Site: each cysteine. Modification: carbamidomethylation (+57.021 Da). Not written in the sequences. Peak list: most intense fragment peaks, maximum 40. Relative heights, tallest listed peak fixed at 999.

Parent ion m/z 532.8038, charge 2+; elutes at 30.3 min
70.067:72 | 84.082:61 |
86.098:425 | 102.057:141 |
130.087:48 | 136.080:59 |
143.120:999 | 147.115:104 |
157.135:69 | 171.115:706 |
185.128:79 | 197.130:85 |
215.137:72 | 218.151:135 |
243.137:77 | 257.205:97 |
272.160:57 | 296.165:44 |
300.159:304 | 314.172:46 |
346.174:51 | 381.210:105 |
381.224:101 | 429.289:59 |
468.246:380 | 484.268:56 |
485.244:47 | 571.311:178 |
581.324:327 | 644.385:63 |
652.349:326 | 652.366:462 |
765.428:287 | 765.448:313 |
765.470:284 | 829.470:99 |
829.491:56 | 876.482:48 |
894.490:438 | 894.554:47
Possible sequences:
* GLELALSYAK, 99%
PTMs: none | Formula: C49H81N11O15 | Intensity explained: 70% | Organism: Streptomyces globisporus | Neutral mass: 1063.593 Da
Annotation:
70.067:72 n/a | 84.082:61 imm K-NH3 |
86.098:425 imm L/I | 102.057:141 n/a |
130.087:48 y1-NH3+ | 136.080:59 n/a |
143.120:999 a2+ | 147.115:104 y1+ |
157.135:69 int. LA-CO | 171.115:706 b2+ |
185.128:79 int. LA | 197.130:85 n/a |
215.137:72 n/a | 218.151:135 y2+ |
243.137:77 n/a | 257.205:97 n/a |
272.160:57 a3+ | 296.165:44 n/a |
300.159:304 b3+ | 314.172:46 int. ELA |
346.174:51 n/a | 381.210:105 y3+ |
381.224:101 n/a | 429.289:59 n/a |
468.246:380 y4+ | 484.268:56 b5+ |
485.244:47 n/a | 571.311:178 n/a |
581.324:327 y5+ | 644.385:63 n/a |
652.349:326 n/a | 652.366:462 y6+ |
765.428:287 n/a | 765.448:313 y7+ |
765.470:284 n/a | 829.470:99 n/a |
829.491:56 n/a | 876.482:48 y8-H2O+ |
894.490:438 y8+ | 894.554:47 n/a

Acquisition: Organism(s): Streptomyces globisporus. Mycelium sonicated in ammonium bicarbonate, TCA/acetone precipitation, DTT reduction, iodoacetamide alkylation, trypsin/LysC digestion; microflow C18 LC (90 min gradient) on a TripleTOF 5600, positive ESI, data-dependent acquisition. Recorded for this sample: material: mycelium; setting: rhizosphere isolate of wild medicinal plants; medium: ISP-4 broth; time: 3 days growth; extract: intracellular proteins, tryptic digest. The protease used was trypsin. Spectra from TripleTOF 5600.